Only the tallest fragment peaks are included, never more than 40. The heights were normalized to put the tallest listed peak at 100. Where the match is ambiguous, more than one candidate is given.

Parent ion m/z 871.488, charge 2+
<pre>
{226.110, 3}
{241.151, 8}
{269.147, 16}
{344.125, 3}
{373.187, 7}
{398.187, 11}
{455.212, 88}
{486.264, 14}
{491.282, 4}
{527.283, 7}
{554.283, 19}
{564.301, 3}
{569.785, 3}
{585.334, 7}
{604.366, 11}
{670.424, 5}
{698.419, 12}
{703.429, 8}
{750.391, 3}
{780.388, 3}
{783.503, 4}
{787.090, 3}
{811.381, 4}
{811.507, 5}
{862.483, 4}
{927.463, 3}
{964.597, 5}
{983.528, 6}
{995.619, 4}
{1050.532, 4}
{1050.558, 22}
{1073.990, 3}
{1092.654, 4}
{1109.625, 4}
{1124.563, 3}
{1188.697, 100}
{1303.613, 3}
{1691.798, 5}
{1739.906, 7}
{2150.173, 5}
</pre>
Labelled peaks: 491.282 -> y5, 604.366 -> y6 +L, 703.429 -> y7 +V, 1188.697 -> y11, 269.147 -> b2 +[Delta:H(2)C(2)]-IE, 398.187 -> b3 +E, 455.212 -> b4 +G, 554.283 -> b5 +V, 241.151 -> a2, 862.483 -> p-H2O++, 373.187 -> int PQF, 585.334 -> int PQFLV, 698.419 -> int PQFLVL
Leading candidate: [Delta:H(2)C(2)]-IEEGVPQFLVLISSGK - 0.40; alternatively anything else - 0.60
Observed mass: 1740.961 Da

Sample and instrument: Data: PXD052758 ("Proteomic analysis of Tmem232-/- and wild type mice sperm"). The sample analysed here came from Mus musculus. Experimental condition: material: sperm from caudal epididymis; time: 8 weeks old; multiplexed genotypes: Tmem232 knockout and wild type. Digestion: trypsin. Spectra were acquired on timsTOF Pro. Charge deconvolution was applied to those fragments whose charge was readable.